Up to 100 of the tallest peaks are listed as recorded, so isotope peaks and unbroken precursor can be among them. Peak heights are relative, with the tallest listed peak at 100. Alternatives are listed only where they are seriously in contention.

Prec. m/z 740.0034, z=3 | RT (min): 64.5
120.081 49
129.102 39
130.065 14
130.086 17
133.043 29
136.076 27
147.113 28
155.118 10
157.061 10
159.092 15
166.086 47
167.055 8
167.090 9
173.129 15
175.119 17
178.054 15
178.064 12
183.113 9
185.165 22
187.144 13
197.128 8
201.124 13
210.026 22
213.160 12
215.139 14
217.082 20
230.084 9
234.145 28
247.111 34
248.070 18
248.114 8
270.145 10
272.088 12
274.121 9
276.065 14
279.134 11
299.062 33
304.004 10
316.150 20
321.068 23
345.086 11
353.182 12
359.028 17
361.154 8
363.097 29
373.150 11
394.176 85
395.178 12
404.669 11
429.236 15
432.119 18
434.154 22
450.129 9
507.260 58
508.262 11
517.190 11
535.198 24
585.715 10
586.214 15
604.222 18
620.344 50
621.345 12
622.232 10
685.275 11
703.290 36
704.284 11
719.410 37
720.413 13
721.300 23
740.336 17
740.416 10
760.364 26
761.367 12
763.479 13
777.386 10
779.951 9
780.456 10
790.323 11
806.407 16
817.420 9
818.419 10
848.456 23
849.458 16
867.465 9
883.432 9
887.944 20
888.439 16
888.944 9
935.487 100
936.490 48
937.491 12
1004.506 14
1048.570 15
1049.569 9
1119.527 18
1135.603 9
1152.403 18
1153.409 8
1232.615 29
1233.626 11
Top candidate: C[Carbamidomethyl]C[Carbamidomethyl]LTSVSC[Carbamidomethyl]DSISEVLLC[Carbamidomethyl]SK (0.99)
Mods: carbamidomethylation on C1, carbamidomethylation on C2, carbamidomethylation on C8 and carbamidomethylation on C17
Precursor mass error: +4.4 ppm
Explained intensity: 52%
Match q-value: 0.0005
Observed mass: 2216.988 Da
Stretches of unproven order: S7-D9
Peak annotations:
| m/z | ion |
|---|---|
| 129.10 | y1-H2O |
| 130.09 | y1-NH3 |
| 133.04 | a1 |
| 147.11 | y1 |
| 234.15 | y2 |
| 316.15 | int DSI |
| 321.07 | b2 |
| 345.09 | int SC[Carbamidomethyl]D-H2O |
| 361.15 | int LC[Carbamidomethyl]S |
| 363.10 | int SC[Carbamidomethyl]D |
| 394.18 | y3 |
| 395.18 | y3 isotope |
| 429.24 | int ISEV |
| 434.15 | b3 |
| 450.13 | int SC[Carbamidomethyl]DS |
| 507.26 | y4 |
| 508.26 | y4 isotope |
| 517.19 | b4-H2O |
| 535.20 | b4 |
| 604.22 | b5-H2O |
| 620.34 | y5 |
| 621.35 | y5 isotope |
| 622.23 | b5 |
| 703.29 | b6-H2O |
| 719.41 | y6 |
| 720.41 | y6 isotope |
| 721.30 | b6 |
| 790.32 | b7-H2O |
| 848.46 | y7 |
| 849.46 | y7 isotope |
| 935.49 | y8 |
| 936.49 | y8 isotope |
| 937.49 | y8 2nd isotope |
| 1048.57 | y9 |
| 1049.57 | y9 isotope |
| 1135.60 | y10 |
| 1152.40 | b10-H2O |
| 1153.41 | b10-H2O isotope |
| 1232.62 | y11-H2O |
| 1233.63 | y11-H2O isotope |

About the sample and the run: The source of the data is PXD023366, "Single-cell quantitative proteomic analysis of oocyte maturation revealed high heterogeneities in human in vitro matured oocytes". Species: Homo sapiens. The sample: material: oocyte (single cell); time: germinal vesicle stage; treatment: none (immature). The protease used was trypsin. Run on Q Exactive HF, fragmented with HCD.